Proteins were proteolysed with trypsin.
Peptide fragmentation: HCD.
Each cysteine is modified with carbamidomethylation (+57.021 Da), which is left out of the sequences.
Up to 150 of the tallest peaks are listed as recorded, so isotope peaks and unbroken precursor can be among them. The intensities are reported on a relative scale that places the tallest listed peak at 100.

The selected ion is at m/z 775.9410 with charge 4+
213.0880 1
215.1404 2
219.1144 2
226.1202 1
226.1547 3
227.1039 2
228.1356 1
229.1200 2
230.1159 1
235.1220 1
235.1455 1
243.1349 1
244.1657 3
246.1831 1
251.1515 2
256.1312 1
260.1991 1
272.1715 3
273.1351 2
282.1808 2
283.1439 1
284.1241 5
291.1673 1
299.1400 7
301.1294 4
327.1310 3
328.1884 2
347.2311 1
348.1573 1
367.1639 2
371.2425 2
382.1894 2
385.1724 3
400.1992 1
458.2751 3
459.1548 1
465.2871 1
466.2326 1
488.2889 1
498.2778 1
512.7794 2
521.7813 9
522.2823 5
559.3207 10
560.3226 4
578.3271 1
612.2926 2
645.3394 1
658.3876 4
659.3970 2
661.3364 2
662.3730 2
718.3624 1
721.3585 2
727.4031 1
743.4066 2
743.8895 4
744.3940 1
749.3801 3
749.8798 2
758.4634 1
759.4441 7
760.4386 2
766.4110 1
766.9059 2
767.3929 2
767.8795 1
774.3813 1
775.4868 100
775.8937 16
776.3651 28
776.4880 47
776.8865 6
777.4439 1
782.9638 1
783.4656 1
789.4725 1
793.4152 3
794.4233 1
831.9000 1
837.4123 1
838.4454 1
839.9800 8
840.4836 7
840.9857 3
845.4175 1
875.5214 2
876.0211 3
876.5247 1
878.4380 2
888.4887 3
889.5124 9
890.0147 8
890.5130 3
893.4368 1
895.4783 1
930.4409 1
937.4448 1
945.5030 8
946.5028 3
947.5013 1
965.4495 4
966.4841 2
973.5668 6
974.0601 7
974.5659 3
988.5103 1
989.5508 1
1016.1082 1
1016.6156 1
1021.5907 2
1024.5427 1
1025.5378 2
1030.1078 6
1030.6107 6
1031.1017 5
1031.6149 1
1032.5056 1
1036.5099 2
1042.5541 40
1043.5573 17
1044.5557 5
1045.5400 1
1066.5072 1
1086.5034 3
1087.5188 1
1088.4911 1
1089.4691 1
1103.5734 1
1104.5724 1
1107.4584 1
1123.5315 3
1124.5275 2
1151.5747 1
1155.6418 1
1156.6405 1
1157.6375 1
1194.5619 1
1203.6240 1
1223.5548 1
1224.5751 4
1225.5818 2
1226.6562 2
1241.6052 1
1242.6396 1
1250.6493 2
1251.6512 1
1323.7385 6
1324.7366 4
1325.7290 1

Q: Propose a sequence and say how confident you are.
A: KPHLQGKPGRPLSPANVPALPGETVTSPVR (0.98)

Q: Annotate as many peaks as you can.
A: [(226.1547, "b2"), (235.1220, "internal-PH"), (251.1515, "internal-HL"), (256.1312, "internal-SPA"), (282.1808, "internal-PAL"), (283.1439, "internal-PAN"), (284.1241, "internal-PGE"), (371.2425, "y3"), (385.1724, "internal-PGET"), (458.2751, "y4"), (512.7794, "y10-H2O++"), (521.7813, "y10++"), (522.2823, "y10++ iso1"), (559.3207, "y5"), (560.3226, "y5 iso1"), (578.3271, "y11++"), (658.3876, "y6"), (659.3970, "y6 iso1"), (662.3730, "y13++"), (759.4441, "y7"), (782.9638, "b15++"), (783.4656, "b15++ iso1"), (789.4725, "b7"), (839.9800, "b16++"), (840.4836, "b16++ iso1"), (840.9857, "b16++ iso2"), (888.4887, "y8"), (889.5124, "b17++"), (890.0147, "b17++ iso1"), (890.5130, "b17++ iso2"), (945.5030, "y9"), (946.5028, "y9 iso1"), (947.5013, "y9 iso2"), (973.5668, "b19++"), (974.0601, "b19++ iso1"), (974.5659, "b19++ iso2"), (1021.5907, "b20-NH3++"), (1024.5427, "y10-H2O"), (1025.5378, "y10-NH3"), (1030.1078, "b20++"), (1030.6107, "b20++ iso1"), (1042.5541, "y10"), (1043.5573, "y10 iso1"), (1044.5557, "y10 iso2"), (1155.6418, "y11"), (1156.6405, "y11 iso1"), (1157.6375, "y11 iso2"), (1226.6562, "y12"), (1323.7385, "y13"), (1324.7366, "y13 iso1"), (1325.7290, "y13 iso2")]

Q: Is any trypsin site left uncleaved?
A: No site was missed.